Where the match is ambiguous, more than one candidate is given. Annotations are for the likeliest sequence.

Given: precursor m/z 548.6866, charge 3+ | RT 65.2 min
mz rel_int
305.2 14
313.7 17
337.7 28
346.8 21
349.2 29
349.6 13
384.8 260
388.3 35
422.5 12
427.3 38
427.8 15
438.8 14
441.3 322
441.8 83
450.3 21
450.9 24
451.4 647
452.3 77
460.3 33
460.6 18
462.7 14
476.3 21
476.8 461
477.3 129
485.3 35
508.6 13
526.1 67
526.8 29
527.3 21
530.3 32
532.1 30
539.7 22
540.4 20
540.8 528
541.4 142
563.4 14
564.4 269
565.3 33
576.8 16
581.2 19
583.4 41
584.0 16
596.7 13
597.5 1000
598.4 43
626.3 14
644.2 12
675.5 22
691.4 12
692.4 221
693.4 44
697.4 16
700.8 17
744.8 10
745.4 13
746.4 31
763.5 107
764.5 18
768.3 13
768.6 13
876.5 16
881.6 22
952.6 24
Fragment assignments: 451.4: y1 | 564.4: y2 | 692.4: y3 | 346.8: y3++ | 763.5: y4 | 349.2: b4++ | 384.8: b5++ | 881.6: b6 | 441.3: b6++ | 952.6: b7 | 476.8: b7++ | 540.8: b8++ | 597.5: b9++ | 675.5: y3-NH3 | 746.4: y4-NH3 | 485.3: a2 | 452.3: y1 isotope | 565.3: y2 isotope | 693.4: y3 isotope | 764.5: y4 isotope
Ranked matches: {"(+304.21)-AHIAALAQIK(+304.21)": 0.99}
Modifications: a TMTpro tag on the N-terminus and a TMTpro tag on K10 | Formula: C63[13C]14H132N16[15N]4O18 | Precursor error: +0.0 ppm | Share of listed intensity explained: 78% | Backbone bonds with an ion: 6 of 9 | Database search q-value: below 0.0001 | Precursor neutral mass: 1643.038 Da | Residues whose order the peaks leave open: A1-A4

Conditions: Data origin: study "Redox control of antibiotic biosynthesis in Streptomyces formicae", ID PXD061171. Material from Streptomyces formicae was analysed. Sample details: material: whole-cell biomass; medium: SFM agar; time: 5 days growth. The digestion used trypsin. Spectra were recorded on Orbitrap Eclipse using CID fragmentation. Fragment m/z values are accurate only to about 0.5.